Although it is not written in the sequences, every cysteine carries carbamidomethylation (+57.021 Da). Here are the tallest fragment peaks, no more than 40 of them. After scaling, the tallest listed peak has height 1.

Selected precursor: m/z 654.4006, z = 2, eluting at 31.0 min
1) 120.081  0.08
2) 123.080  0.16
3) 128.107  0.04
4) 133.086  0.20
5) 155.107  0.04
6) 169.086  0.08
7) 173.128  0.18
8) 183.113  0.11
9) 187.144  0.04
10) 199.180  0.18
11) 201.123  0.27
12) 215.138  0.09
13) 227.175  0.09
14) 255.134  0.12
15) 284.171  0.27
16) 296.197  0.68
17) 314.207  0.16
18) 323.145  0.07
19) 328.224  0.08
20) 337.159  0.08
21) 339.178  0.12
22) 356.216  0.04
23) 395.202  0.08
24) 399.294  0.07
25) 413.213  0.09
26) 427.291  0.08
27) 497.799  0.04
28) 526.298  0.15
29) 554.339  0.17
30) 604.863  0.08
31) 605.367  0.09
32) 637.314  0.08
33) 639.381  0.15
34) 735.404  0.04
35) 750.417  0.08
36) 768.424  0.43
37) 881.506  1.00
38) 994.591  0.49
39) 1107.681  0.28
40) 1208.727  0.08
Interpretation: VTLILELLQ(+0.98)HK
ID confidence: very high
Modifications: deamidation on Q9
Formula: C61H106N14O17
Calculated mass: 1306.7860 Da
Mass error: +0.5 ppm
Organism: Homo sapiens
Order not shown by the fragments: H10-K11
Peak annotations: {"a2": 173.128, "b2-H2O": 183.113, "internal TL-CO": 187.144, "internal LI-CO": 199.180, "b2": 201.123, "internal TL": 215.138, "internal LI": 227.175, "y2": 284.171, "b3-H2O": 296.197, "b3": 314.207, "internal TLI": 328.224, "internal ILE": 356.216, "y3-H2O": 395.202, "a4": 399.294, "y3": 413.213, "b4": 427.291, "y8++": 497.799, "y4": 526.298, "y9++": 554.339, "y10++": 604.863, "y10++ M+1": 605.367, "y5": 639.381, "y6-H2O": 750.417, "y6": 768.424, "y7": 881.506, "y8": 994.591, "y9": 1107.681, "y10": 1208.727}

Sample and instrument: Derived from Homo sapiens. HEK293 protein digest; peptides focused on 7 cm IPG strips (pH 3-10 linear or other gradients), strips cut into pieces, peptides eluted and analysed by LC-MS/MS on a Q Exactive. Conditions of this sample: run type: fraction series; strain: HEK293; material: cells; fraction: 16. The protease here was trypsin. Peptide fragmentation: HCD.